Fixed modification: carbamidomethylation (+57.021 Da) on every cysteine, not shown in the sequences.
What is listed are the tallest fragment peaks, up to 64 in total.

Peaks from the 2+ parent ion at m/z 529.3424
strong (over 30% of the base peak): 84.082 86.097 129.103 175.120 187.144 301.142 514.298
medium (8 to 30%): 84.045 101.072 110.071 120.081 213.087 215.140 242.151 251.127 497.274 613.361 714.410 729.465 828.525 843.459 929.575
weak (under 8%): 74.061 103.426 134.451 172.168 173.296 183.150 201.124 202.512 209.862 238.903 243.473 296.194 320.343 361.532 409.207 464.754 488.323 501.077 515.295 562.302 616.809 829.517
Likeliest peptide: KTVLQLSLR
Assignment confidence: 0.99
Modifications: none
Monoisotopic mass: 1056.6655 Da
Error: +4.5 ppm
Intensity explained: 30%
Bonds covered: 5 of 8
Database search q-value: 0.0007
Protein's organism: Homo sapiens
Neutral mass: 1056.670 Da
Peak assignments: 175.120: y1 | 488.323: y4 | 729.465: y6 | 828.525: y7 | 929.575: y8 | 74.061: imm. T | 84.045: imm. Q-17 | 84.082: imm. K-17 | 86.097: imm. L/I | 101.072: imm. Q

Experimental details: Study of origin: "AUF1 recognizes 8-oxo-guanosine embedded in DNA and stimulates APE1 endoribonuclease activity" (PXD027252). Sample from Homo sapiens. Protease for the digest: trypsin. Mass spectrometer: Q Exactive. Fragmentation method: HCD.